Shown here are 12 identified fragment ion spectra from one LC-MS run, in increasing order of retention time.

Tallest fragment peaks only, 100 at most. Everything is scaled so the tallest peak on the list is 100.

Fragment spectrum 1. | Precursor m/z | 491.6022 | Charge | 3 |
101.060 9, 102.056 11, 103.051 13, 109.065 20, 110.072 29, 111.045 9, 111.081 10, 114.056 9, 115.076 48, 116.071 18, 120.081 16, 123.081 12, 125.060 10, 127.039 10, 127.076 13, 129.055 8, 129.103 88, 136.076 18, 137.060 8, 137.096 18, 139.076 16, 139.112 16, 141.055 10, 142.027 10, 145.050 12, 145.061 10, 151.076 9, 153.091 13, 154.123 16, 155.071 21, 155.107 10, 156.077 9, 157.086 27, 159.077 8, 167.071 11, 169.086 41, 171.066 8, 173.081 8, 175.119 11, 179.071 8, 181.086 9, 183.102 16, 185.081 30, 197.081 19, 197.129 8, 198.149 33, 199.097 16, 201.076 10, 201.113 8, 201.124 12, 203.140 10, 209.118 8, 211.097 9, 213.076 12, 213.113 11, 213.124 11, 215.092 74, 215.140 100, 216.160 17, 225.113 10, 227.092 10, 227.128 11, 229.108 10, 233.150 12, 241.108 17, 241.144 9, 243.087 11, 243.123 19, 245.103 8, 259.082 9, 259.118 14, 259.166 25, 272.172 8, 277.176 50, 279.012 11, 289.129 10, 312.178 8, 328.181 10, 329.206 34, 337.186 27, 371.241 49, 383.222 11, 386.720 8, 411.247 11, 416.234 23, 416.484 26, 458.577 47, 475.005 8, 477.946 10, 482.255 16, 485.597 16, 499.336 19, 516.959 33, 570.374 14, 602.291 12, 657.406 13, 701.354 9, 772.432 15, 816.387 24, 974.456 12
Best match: AGTRESVDSAKPRV
Reliability: 90%
Modified residues: none; Mass error: +7.1 ppm
Labelled peaks: imm. E (102.056), y5-NH3++ (277.176), y6++ (329.206), y3 (371.241), y7++ (386.720), precursor-H2O+++ (485.597), y4 (499.336), y5 (570.374), b6 (602.291), y6 (657.406), b7 (701.354), y7 (772.432), b8 (816.387), b10 (974.456)

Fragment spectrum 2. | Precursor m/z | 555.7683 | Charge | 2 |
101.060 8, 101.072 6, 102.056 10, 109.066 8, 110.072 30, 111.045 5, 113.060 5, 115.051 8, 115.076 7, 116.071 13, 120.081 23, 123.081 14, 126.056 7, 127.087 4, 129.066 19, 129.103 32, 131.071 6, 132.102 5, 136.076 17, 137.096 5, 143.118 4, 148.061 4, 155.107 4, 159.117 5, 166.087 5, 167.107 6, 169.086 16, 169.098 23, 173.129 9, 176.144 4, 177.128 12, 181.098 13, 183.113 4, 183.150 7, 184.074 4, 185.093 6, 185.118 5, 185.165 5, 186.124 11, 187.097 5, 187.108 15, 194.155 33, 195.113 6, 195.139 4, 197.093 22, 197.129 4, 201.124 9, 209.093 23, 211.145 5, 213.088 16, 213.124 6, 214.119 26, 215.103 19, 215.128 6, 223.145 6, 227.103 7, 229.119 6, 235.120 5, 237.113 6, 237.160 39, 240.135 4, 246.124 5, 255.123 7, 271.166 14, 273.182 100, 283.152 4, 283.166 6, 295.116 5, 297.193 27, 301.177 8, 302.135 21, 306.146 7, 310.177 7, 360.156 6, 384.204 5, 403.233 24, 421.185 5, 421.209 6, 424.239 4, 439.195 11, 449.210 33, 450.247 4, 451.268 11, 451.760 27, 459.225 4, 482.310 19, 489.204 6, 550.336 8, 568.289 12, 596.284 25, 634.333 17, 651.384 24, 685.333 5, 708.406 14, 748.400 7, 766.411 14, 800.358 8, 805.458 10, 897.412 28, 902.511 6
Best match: VNPDFVHPDA
Reliability: 99%
Modified residues: none; Mass error: +7.1 ppm
Labelled peaks: imm. H (110.072), imm. F (120.081), a2 (186.124), b2-NH3 (197.093), b2 (214.119), y3 (302.135), y4-H2O (421.185), y4 (439.195), y8++ (449.210), y6 (685.333), y7 (800.358), y8 (897.412)

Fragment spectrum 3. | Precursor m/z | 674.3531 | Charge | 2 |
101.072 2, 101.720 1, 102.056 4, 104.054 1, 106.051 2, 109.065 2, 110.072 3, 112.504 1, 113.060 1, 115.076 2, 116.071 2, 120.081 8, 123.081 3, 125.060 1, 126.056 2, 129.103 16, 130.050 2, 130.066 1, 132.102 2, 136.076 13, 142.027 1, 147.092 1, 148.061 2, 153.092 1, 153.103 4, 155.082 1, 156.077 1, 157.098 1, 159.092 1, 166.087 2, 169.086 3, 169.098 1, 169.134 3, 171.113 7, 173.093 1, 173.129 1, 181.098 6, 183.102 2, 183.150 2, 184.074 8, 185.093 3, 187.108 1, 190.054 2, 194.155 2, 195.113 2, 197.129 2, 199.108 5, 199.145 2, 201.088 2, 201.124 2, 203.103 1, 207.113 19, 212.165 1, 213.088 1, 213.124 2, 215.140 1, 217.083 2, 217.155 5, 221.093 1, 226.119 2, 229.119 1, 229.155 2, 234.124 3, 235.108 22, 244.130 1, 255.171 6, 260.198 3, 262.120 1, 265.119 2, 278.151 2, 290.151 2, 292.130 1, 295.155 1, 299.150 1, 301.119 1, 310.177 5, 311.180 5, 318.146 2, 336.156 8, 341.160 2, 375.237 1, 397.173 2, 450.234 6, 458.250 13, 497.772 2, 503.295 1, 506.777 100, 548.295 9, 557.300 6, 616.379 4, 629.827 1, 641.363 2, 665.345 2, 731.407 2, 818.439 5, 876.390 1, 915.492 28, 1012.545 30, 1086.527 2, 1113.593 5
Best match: AYTPPSDLQSRL
Reliability: 99%
Modified residues: none; Mass error: +6.4 ppm
Labelled peaks: imm. Q (101.072), y1 (132.102), imm. Y (136.076), int PS-CO (157.098), int TP-CO (171.113), int TP-H2O (181.098), int PS (185.093), int PP (195.113), int TP (199.108), int DL-CO (201.124), a2 (207.113), int DL (229.119), b2 (235.108), int YT (265.119), b3-H2O (318.146), b3 (336.156), y3 (375.237), int PPSD (397.173), y8++ (458.250), y9-H2O++ (497.772), y4 (503.295), y9++ (506.777), y10-H2O++ (548.295), y10++ (557.300), y5 (616.379), y11-H2O++ (629.827), precursor-H2O++ (665.345), y6 (731.407), y7 (818.439), y8 (915.492), y9 (1012.545), y10 (1113.593)

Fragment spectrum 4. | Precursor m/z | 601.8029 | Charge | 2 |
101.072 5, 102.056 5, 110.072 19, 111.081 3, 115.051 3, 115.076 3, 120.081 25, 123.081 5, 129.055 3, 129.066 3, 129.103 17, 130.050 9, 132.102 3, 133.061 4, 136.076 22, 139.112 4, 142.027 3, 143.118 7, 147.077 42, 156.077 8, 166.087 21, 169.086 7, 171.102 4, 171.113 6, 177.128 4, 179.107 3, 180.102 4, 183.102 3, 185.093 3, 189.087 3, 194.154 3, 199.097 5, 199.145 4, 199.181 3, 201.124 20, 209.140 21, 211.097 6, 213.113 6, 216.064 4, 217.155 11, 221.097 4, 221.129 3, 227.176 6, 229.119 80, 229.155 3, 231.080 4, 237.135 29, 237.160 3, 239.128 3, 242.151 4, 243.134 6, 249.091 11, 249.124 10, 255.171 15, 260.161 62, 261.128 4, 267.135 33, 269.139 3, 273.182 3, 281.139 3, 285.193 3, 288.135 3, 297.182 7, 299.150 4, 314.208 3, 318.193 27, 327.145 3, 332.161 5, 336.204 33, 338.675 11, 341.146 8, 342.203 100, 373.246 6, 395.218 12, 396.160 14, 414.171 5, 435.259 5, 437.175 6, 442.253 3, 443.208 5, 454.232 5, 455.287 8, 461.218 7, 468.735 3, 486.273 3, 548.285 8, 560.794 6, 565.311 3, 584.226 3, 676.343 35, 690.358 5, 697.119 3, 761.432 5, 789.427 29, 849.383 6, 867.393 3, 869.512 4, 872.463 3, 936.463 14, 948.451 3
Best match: HVVPDQLM(ox)TF
Reliability: 99%
Modified residues: oxidation on M8; Mass error: +9.2 ppm
Labelled peaks: imm. Q (101.072), imm. H (110.072), imm. F (120.081), y1 (166.087), a2 (209.140), b2 (237.135), y2-H2O (249.124), y2 (267.135), b3-H2O (318.193), b3 (336.204), b6++ (338.675), int PDQ (341.146), b7++ (395.218), y3-H2O (396.160), y3 (414.171), int PDQL (454.232), b8++ (468.735), b5 (548.285), b6 (676.343), a7 (761.432), b7 (789.427), y7-H2O (849.383), y7 (867.393), b8-CH4SO (872.463), b8 (936.463), y8-H2O (948.451)

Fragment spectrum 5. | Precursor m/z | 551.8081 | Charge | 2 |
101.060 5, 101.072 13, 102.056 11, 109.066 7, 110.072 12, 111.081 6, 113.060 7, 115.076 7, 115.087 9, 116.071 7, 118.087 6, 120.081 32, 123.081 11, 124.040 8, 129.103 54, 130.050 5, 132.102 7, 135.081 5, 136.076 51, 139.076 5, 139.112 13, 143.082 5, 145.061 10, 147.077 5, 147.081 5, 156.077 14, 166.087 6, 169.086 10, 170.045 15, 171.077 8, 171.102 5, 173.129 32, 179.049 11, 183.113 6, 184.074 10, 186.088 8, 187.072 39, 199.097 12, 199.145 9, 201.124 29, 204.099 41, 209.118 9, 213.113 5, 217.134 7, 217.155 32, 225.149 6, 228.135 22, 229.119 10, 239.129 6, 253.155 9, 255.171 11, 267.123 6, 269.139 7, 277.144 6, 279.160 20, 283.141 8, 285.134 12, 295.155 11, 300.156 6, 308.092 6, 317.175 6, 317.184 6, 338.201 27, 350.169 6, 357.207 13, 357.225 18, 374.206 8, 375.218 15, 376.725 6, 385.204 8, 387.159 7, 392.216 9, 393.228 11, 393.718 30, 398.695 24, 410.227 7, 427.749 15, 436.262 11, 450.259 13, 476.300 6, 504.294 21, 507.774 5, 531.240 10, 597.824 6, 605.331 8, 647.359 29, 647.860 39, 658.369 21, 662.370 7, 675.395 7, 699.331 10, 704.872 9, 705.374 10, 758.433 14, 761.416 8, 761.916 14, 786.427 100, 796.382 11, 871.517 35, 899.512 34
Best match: SLRFPGQLNA
Reliability: 99%
Modified residues: none; Mass error: +7.8 ppm
Labelled peaks: imm. Q (101.072), imm. F (120.081), a2 (173.129), b2-H2O (183.113), y2-H2O (186.088), y2-NH3 (187.072), b2 (201.124), y2 (204.099), int PGQ (283.141), y3-NH3 (300.156), y3 (317.184), b3 (357.225), b7-NH3++ (385.204), b7++ (393.718), b8++ (450.259), a4 (476.300), b4 (504.294), b6 (658.369), a7 (758.433), b7 (786.427), a8 (871.517), b8 (899.512)

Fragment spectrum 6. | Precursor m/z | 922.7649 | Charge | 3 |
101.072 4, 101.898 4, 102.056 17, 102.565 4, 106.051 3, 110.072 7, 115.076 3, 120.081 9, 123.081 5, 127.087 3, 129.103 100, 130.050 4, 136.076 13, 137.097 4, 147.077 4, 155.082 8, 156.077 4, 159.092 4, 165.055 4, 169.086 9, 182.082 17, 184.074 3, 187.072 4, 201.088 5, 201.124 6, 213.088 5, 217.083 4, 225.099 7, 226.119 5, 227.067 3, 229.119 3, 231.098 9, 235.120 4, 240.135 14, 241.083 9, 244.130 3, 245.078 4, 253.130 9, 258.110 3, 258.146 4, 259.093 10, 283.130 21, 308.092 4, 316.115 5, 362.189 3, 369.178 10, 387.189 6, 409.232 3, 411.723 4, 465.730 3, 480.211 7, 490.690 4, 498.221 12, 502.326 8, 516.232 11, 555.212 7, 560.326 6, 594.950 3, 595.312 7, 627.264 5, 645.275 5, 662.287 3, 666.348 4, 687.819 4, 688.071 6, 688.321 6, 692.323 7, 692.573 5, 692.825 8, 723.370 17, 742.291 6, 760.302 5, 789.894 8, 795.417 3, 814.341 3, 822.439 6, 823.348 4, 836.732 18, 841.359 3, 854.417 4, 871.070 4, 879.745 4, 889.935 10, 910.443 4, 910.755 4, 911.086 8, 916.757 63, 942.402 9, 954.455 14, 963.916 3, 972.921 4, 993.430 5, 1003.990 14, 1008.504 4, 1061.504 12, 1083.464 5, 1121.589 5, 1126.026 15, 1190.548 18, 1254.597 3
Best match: EEKEEDVEAEERGDLGEVGAWRPH
Reliability: 99%
Modified residues: none; Mass error: +7.2 ppm
Labelled peaks: a1 (102.056), imm. H (110.072), y1 (156.077), imm. W (159.092), int GE (187.072), int EA (201.088), int VE-CO (201.124), int ED-CO (217.083), int ED-H2O (227.067), int VE (229.119), a2 (231.098), y2-H2O (235.120), int EK-H2O (240.135), b2-H2O (241.083), int ED (245.078), y2 (253.130), int EK (258.146), b2 (259.093), y6++ (362.189), b3-H2O (369.178), b3 (387.189), y3 (409.232), y7++ (411.723), b4-H2O (498.221), b4 (516.232), y4 (595.312), b5-H2O (627.264), b5 (645.275), y5 (666.348), y6 (723.370), b6-H2O (742.291), b6 (760.302), y14++ (789.894), b14-H2O++ (814.341), y7 (822.439), b14++ (823.348), y22+++ (836.732), b7-H2O (841.359), y15++ (854.417), y23+++ (879.745), y16++ (889.935), precursor-H2O+++ (916.757), y17++ (954.455), b17-H2O++ (963.916), b17++ (972.921), y18++ (1003.990), y9 (1008.504), y19++ (1061.504), y10 (1121.589), y20++ (1126.026), y21++ (1190.548), y22++ (1254.597)

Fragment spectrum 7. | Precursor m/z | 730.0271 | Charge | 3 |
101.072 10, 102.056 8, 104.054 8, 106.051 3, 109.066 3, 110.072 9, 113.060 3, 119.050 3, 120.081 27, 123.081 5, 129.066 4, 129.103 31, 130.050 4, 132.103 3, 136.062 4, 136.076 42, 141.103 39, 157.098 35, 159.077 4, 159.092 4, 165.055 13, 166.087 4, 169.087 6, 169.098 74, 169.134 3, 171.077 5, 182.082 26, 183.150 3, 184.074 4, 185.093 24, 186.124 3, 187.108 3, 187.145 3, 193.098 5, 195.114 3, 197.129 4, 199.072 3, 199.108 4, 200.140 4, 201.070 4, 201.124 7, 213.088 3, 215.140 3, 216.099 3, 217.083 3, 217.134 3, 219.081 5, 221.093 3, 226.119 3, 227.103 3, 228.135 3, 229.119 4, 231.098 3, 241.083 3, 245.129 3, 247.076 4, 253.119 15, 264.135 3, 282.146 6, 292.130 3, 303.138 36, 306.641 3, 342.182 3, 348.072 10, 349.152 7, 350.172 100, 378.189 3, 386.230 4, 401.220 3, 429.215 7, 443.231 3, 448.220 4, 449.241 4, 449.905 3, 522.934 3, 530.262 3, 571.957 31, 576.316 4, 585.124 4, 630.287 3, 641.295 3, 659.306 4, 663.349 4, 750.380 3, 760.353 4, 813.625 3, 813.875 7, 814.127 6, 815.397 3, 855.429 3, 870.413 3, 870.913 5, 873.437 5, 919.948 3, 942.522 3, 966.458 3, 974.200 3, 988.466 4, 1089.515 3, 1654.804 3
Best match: SPPFTETLDTSSKGYQVPAY
Reliability: 99%
Modified residues: none; Mass error: +10.2 ppm
Labelled peaks: imm. Q (101.072), imm. E (102.056), imm. F (120.081), imm. Y (136.076), a2 (157.098), y1 (182.082), b2 (185.093), y2 (253.119), b3-H2O (264.135), b3 (282.146), int PPF (342.182), int GYQ (349.152), y3 (350.172), a4 (401.220), b4 (429.215), int PPFT (443.231), int GYQV (448.220), y4 (449.241), b5 (530.262), b6-H2O (641.295), b6 (659.306), b7 (760.353), b8-H2O (855.429), b16++ (870.413), b16++ M+1 (870.913), b8 (873.437), b17++ (919.948), b9 (988.466), b10 (1089.515)

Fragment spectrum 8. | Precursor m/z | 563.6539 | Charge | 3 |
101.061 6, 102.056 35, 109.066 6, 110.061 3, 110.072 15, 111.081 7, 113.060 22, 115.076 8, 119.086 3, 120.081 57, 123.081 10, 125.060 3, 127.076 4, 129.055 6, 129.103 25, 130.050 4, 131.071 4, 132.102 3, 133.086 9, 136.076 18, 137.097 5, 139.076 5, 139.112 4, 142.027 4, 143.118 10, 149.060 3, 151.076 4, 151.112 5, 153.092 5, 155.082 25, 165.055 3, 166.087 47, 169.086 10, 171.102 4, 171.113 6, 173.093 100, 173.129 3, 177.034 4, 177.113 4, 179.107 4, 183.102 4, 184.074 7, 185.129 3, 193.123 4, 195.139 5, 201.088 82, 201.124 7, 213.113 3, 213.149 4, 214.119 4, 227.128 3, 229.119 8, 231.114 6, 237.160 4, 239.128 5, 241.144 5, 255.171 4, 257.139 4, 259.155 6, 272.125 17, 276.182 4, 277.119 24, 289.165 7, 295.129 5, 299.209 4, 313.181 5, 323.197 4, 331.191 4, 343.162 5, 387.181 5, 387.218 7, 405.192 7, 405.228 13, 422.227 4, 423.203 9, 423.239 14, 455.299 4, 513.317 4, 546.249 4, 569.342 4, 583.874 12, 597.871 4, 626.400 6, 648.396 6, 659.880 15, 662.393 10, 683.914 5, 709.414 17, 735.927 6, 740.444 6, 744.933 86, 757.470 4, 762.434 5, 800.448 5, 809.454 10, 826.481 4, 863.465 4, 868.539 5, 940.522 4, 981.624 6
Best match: AEAVSRVLNKLGGVEF
Reliability: 99%
Modified residues: none; Mass error: +8.4 ppm
Labelled peaks: imm. E (102.056), imm. F (120.081), int AV-CO (143.118), y1 (166.087), int AV (171.113), a2 (173.093), b2 (201.088), int VE-CO (201.124), int GGV (214.119), int VE (229.119), b3 (272.125), y2-H2O (277.119), y2 (295.129), int KLG (299.209), int GGVE (343.162), b8-NH3++ (405.228), int VLNK (455.299), y12++ (659.880), y13++ (709.414), y14-H2O++ (735.927), y14++ (744.933), b15++ (762.434), y15-H2O++ (800.448), y15++ (809.454), b8 (826.481), y8 (863.465), b9 (940.522)

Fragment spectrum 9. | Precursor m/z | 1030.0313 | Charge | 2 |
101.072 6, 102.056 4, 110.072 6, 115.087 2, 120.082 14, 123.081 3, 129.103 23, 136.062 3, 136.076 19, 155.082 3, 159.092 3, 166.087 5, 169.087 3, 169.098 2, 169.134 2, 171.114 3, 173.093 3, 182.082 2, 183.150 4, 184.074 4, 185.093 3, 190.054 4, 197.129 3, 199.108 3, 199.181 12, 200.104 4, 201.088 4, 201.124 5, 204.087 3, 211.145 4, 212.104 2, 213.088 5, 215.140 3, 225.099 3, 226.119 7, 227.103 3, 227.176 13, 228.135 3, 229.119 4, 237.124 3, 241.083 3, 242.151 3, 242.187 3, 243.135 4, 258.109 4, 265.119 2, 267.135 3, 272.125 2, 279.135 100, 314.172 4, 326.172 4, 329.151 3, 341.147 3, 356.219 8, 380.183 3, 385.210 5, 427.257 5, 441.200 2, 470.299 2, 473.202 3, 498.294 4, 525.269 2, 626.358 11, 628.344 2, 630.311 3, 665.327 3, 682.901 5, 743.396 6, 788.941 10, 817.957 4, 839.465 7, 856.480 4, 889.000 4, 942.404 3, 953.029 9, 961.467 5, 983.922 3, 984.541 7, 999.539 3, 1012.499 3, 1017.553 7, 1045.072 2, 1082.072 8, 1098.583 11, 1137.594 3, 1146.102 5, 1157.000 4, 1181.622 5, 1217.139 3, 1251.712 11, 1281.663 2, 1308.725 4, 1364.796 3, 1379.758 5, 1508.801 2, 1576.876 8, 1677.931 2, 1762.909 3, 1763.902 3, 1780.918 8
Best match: LKADSDILQNPLAENGTPY
Reliability: 99%
Modified residues: none; Mass error: +10.2 ppm
Labelled peaks: imm. Q (101.072), imm. E (102.056), imm. Y (136.076), y1 (182.082), b2 (242.187), y2 (279.135), int LAE (314.172), y3 (380.183), int PLAEN (525.269), b6 (630.311), b7 (743.396), b8 (856.480), y9 (961.467), b9 (984.541), b10 (1098.583), b12 (1308.725), b13 (1379.758), b14 (1508.801), b17-H2O (1762.909), b17-NH3 (1763.902), b17 (1780.918)

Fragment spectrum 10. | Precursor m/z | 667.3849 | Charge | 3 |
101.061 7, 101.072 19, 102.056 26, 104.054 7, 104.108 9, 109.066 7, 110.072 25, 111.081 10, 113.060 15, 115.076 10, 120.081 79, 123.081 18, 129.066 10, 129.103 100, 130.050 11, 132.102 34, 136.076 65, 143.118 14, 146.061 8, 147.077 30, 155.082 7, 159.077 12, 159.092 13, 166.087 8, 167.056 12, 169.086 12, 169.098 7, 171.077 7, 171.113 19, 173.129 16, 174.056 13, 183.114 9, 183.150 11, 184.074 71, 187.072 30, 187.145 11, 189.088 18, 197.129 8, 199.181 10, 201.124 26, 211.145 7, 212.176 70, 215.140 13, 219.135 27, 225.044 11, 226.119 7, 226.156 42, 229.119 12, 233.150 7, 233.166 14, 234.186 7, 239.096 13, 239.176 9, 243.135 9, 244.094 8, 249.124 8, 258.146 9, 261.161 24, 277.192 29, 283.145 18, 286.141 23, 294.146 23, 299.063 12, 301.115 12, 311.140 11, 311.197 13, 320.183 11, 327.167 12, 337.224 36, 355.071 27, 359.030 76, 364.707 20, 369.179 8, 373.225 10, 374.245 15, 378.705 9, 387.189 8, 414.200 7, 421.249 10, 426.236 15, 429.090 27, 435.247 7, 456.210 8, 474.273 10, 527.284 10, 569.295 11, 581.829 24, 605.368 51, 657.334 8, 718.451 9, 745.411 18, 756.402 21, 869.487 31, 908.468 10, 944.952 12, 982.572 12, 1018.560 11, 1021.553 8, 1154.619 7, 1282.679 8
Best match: SGVERQVLLGDQIPKFTI
Reliability: 99%
Modified residues: none; Mass error: +11.3 ppm
Labelled peaks: imm. Q (101.072), imm. E (102.056), imm. F (120.081), y1 (132.102), y2-H2O (215.140), b3-H2O (226.119), y2 (233.150), b7++ (378.705), b8++ (435.247), b11-NH3++ (569.295), y5 (605.368), b6 (657.334), y6 (718.451), b7 (756.402), b8 (869.487), b9 (982.572), y9 (1018.560), b11 (1154.619), b12 (1282.679)

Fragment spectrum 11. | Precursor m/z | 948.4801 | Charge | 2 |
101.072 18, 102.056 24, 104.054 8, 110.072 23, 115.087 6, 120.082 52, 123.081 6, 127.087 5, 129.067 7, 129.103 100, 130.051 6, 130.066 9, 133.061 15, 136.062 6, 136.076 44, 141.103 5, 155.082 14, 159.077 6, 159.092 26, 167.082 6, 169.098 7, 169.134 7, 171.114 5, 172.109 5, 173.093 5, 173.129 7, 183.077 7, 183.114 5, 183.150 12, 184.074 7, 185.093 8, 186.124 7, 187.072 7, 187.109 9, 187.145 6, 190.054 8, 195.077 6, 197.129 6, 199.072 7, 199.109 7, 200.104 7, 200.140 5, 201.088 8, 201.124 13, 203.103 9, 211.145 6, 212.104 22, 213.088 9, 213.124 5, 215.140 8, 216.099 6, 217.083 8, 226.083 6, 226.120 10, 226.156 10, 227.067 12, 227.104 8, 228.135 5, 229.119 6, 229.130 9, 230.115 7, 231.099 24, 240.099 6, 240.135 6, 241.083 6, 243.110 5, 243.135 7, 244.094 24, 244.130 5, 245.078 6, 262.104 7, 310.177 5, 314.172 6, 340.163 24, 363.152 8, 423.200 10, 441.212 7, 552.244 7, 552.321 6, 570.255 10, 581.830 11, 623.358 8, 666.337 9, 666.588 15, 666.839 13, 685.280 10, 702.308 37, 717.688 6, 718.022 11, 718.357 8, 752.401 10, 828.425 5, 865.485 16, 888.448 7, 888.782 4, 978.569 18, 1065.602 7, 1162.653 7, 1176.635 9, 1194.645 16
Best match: KYFLAELLSEPNQTEN
Reliability: 99%
Modified residues: none; Mass error: +7.6 ppm
Labelled peaks: imm. Q (101.072), imm. E (102.056), imm. F (120.082), y1 (133.061), imm. Y (136.076), y2-H2O (244.094), y2-NH3 (245.078), y2 (262.104), int LAE (314.172), int PNQ (340.163), y3 (363.152), int PNQT (441.212), b4 (552.321), int PNQTE (570.255), b5 (623.358), y6-NH3 (685.280), y6 (702.308), b6 (752.401), b7 (865.485), b8 (978.569), b9 (1065.602), b10-H2O (1176.635), b10 (1194.645)

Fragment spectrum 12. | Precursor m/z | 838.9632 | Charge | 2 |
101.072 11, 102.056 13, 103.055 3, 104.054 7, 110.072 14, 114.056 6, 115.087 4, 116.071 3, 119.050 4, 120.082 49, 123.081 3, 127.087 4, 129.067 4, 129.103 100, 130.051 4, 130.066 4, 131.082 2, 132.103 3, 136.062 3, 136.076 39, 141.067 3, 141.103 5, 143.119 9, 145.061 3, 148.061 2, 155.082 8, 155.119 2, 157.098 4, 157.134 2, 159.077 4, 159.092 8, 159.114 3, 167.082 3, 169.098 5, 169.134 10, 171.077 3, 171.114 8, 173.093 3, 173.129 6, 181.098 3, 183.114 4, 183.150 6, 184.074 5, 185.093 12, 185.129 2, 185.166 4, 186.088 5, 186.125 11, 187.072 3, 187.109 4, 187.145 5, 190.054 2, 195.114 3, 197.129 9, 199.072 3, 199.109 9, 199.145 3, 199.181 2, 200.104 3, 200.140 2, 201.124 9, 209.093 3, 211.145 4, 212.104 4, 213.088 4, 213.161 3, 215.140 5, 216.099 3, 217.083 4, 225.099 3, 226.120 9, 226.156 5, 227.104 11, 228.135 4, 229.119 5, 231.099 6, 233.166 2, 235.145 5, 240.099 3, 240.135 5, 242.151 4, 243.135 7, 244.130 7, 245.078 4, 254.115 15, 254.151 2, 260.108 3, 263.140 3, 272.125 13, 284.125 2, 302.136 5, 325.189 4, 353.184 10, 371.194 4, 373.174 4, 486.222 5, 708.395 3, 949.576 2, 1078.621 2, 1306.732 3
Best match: (ac)-AASVDLELKKAFTEL
Reliability: 99%
Modified residues: acetylation on the N-terminus; Mass error: +5.1 ppm
Labelled peaks: imm. E (102.056), b1 (114.056), imm. F (120.082), y1 (132.103), a2 (157.098), b2-H2O (167.082), b2 (185.093), y2-H2O (243.135), a3 (244.130), b3-H2O (254.115), b3 (272.125), int SVD-H2O (284.125), int SVD (302.136), b4-H2O (353.184), b4 (371.194), int ASVD (373.174), b5 (486.222), y6 (708.395), y8 (949.576), y9 (1078.621), y11 (1306.732)

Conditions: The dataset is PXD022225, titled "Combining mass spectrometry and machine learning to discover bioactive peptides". The sample was obtained from Mus musculus. Conditions of this sample: material: brain; strain: C57BL/KS; genotype: Lepr db/+; health: lean control; time: age 15 weeks. A protease was not used on the sample before the peptides were measured. Peptide fragmentation: HCD.